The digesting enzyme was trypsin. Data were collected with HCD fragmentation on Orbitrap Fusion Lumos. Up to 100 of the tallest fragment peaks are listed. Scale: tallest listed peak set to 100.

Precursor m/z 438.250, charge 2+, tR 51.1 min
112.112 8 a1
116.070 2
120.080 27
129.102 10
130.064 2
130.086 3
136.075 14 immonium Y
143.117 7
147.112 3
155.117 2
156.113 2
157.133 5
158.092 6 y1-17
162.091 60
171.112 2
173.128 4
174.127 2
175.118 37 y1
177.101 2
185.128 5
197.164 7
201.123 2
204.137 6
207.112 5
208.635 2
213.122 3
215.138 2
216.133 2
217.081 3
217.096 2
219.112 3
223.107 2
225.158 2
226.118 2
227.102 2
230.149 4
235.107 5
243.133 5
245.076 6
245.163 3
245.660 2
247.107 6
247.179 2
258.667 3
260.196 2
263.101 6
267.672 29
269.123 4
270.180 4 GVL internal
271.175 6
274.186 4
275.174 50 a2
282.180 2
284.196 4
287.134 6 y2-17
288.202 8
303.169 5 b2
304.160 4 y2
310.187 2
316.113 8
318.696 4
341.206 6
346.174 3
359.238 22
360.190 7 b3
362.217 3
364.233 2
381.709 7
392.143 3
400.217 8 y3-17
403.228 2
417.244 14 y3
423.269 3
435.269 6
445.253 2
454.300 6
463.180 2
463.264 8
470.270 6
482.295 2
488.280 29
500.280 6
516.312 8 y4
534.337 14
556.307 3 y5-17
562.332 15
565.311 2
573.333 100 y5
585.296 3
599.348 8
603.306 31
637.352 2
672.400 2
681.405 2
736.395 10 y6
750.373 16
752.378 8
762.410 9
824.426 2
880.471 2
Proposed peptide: [Delta:H(2)C(2)]-IYGVLER
Estimated probability: 0.80
Neutral mass: 874.485 Da